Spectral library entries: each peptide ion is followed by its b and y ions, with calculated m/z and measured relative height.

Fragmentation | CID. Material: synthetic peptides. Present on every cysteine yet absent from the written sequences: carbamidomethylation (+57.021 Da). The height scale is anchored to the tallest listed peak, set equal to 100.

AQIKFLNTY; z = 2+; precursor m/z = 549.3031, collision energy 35
[182.081,22] = y1;
[200.103,54] = b2;
[283.129,47] = y2;
[313.187,36] = b3;
[393.213,1] = y6^2;
[397.172,31] = y3;
[408.242,7] = b7^2;
[441.282,13] = b4;
[449.755,23] = y7^2;
[458.766,74] = b8^2;
[510.256,7] = y4;
[513.785,4] = y8^2;
[588.350,10] = b5;
[657.324,21] = y5;
[701.434,78] = b6;
[785.419,58] = y6;
[815.477,64] = b7;
[898.503,100] = y7;
[916.525,47] = b8

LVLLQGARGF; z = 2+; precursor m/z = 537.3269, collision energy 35
[166.086,11] = y1;
[213.160,36] = b2;
[223.108,20] = y2;
[318.167,10] = y6^2;
[326.244,52] = b3;
[374.709,3] = y7^2;
[379.209,24] = y3;
[426.277,35] = b8^2;
[431.251,61] = y8^2;
[439.328,35] = b4;
[450.246,18] = y4;
[454.787,44] = b9^2;
[480.785,11] = y9^2;
[507.267,100] = y5;
[567.386,44] = b5;
[624.408,10] = b6;
[635.326,100] = y6;
[695.445,12] = b7;
[748.410,68] = y7;
[851.546,52] = b8;
[861.494,98] = y8;
[908.568,18] = b9;
[960.562,2] = y9

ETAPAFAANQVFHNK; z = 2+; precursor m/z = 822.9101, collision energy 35
[261.156,4] = y2;
[398.215,10] = y3;
[470.225,2] = b5;
[514.767,2] = y9^2;
[545.283,14] = y4;
[588.301,8] = y10^2;
[617.293,6] = b6;
[644.352,4] = y5;
[672.346,100] = y12^2;
[692.836,2] = b13^2;
[707.865,12] = y13^2;
[749.857,12] = b14^2;
[758.389,39] = y14^2;
[759.367,33] = b8;
[772.410,8] = y6;
[886.453,10] = y7;
[957.490,20] = y8;
[1001.469,4] = b10;
[1028.527,29] = y9;
[1100.537,2] = b11;
[1175.596,14] = y10;
[1246.633,4] = y11;
[1343.686,12] = y12;
[1384.664,10] = b13;
[1498.707,4] = b14

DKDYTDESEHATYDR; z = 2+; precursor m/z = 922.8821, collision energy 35
[290.146,2] = y2;
[359.156,11] = b3;
[453.209,14] = y3;
[477.688,1] = b8^2;
[489.717,1] = y8^2;
[522.219,9] = b4;
[554.257,32] = y4;
[611.752,2] = y10^2;
[623.267,8] = b5;
[625.294,45] = y5;
[646.257,2] = b11^2;
[662.276,5] = y11^2;
[738.294,34] = b6;
[743.808,46] = y12^2;
[762.353,60] = y6;
[778.313,2] = b13^2;
[801.321,49] = y13^2;
[835.826,2] = b14^2;
[865.369,100] = y14^2;
[867.337,16] = b7;
[891.396,30] = y7;
[954.369,3] = b8;
[978.428,55] = y8;
[1083.411,17] = b9;
[1107.470,70] = y9;
[1220.470,28] = b10;
[1222.497,39] = y10;
[1291.507,24] = b11;
[1323.545,41] = y11;
[1392.555,9] = b12;
[1486.608,21] = y12;
[1555.618,7] = b13;
[1601.635,8] = y13;
[1670.645,28] = b14

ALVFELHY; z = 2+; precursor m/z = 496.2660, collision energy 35
[182.081,3] = y1;
[185.128,42] = b2;
[284.197,33] = b3;
[319.140,6] = y2;
[404.205,47] = y6^2;
[405.729,3] = b7^2;
[431.265,8] = b4;
[432.224,14] = y3;
[460.747,3] = y7^2;
[560.308,8] = b5;
[561.267,28] = y4;
[673.392,4] = b6;
[708.335,99] = y5;
[807.404,100] = y6;
[810.451,9] = b7

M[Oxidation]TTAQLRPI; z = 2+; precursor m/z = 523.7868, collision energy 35
[229.155,62] = y2;
[249.090,27] = b2;
[249.674,2] = y4^2;
[313.703,2] = y5^2;
[350.138,6] = b3;
[385.256,46] = y3;
[399.745,4] = y7^2;
[409.713,15] = b7^2;
[421.175,6] = b4;
[450.269,2] = y8^2;
[458.239,52] = b8^2;
[498.340,30] = y4;
[549.234,9] = b5;
[626.398,31] = y5;
[662.318,16] = b6;
[697.436,40] = y6;
[798.483,44] = y7;
[818.419,100] = b7;
[899.531,5] = y8;
[915.472,5] = b8

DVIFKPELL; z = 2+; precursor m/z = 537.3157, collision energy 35
[215.103,46] = b2;
[245.186,6] = y2;
[300.192,2] = y5^2;
[328.187,35] = b3;
[373.726,2] = y6^2;
[415.226,2] = b7^2;
[430.268,62] = y7^2;
[471.281,30] = y4;
[475.255,16] = b4;
[599.376,24] = y5;
[603.350,5] = b5;
[746.445,100] = y6;
[829.445,11] = b7;
[859.529,83] = y7;
[942.529,40] = b8